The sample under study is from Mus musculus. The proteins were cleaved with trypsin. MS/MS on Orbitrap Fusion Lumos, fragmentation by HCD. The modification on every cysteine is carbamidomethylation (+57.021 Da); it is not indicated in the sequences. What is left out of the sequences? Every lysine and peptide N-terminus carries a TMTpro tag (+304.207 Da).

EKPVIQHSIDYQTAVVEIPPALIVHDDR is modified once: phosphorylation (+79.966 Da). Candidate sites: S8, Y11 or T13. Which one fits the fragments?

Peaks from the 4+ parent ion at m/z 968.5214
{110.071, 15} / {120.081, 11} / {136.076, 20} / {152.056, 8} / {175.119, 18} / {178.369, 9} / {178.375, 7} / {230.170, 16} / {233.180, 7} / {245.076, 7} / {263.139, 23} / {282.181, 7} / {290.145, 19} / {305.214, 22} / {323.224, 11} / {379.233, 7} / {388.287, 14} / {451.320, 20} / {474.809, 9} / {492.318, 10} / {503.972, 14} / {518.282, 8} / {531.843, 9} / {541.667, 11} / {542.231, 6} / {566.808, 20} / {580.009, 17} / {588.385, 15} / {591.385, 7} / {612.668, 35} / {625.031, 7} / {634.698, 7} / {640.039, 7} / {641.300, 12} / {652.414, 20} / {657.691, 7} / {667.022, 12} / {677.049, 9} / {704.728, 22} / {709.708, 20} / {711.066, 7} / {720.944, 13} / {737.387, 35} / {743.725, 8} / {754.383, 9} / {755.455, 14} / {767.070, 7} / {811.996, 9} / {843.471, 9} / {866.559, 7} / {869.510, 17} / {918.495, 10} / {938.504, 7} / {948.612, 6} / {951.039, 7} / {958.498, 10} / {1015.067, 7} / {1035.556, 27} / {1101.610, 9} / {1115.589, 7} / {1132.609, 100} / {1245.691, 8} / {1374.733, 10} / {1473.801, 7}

The residue carrying it is S8: EKPVIQHS[Phospho]IDYQTAVVEIPPALIVHDDR. For b10 3+ at 612.668 and b10 2+ at 918.495, S8 gives a match and placement on Y11 gives none. The modification must be on S8, not on T13, to fit b10 3+ at 612.668, b11 3+ at 667.022 and b12 3+ at 709.708.

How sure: very high
Ions assigned: 110.071 Imm-H, 136.076 Imm-Y, 175.119 y1, 282.181 int PAL, 290.145 y2, 305.214 intact tag, 379.233 int IPPA, 492.318 int PPALI, 518.282 y9 2+, 531.843 b4 2+, 542.231 y4, 566.808 y10 2+, 588.385 b5 2+, 591.385 int PPALIV, 612.668 b10 3+, 641.300 y5, 652.414 b6 2+, 667.022 b11 3+, 709.708 b12 3+, 720.944 b7 2+, 754.383 y6, 755.455 b8-H3PO4 2+, 767.070 b14 3+, 811.996 b9-H3PO4 2+, 866.559 b2, 869.510 b10-H3PO4 2+, 918.495 b10 2+, 938.504 y8, 951.039 b11-H3PO4 2+, 1015.067 b12-H3PO4 2+, 1035.556 y9, 1115.589 y10-NH3, 1132.609 y10, 1245.691 y11, 1374.733 y12, 1473.801 y13